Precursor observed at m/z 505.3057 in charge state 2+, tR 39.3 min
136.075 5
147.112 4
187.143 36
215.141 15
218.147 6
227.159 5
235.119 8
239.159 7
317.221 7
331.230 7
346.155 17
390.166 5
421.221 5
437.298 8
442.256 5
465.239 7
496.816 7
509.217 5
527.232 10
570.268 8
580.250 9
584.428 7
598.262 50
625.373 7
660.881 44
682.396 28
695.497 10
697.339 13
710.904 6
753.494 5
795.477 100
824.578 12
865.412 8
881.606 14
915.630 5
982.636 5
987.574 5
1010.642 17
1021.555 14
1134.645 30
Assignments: 147.112 [y1 +K] | 218.147 [y2 +A] | 331.230 [y3 +L] | 625.373 [y5 +FF] | 682.396 [y6 +G] | 795.477 [y7 +L] | 215.141 [b2 +TL] | 187.143 [a2]
Matches:
* TLLGFFLAK (0.90)
Formula: C51H80N10O11 | Calculated mass: 1008.6008 Da | Precursor error: -3.9 ppm | Bonds covered: 6 of 8 | Precursor neutral mass: 1008.597 Da | Residues the ladder does not order: T1-L2
Probably mixed in: HPEYAVSVLLRLAKEYE, charge 4, m/z 505.02; its peaks: 235.119 [b2] | 527.232 [b4] | 598.262 [b5] | 697.339 [b6] | 1021.555 [y8] | 1134.645 [y9]

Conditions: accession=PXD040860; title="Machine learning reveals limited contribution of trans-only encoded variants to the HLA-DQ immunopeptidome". In terms of species, the sample is from Homo sapiens. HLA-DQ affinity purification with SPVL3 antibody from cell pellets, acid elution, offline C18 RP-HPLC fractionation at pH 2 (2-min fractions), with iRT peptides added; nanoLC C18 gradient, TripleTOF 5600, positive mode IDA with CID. Conditions of this sample: run type: fraction series; strain: IHW09013; material: HLA-homozygous B lymphoblastoid cells; medium: RPMI with 15% fetal bovine serum and sodium pyruvate; extract: HLA-DQ-bound peptides (SPVL3 antibody affinity eluate); fraction: RP-HPLC fraction 27. No digest: the peptides were measured without adding a protease. The instrument in this experiment was TripleTOF 5600.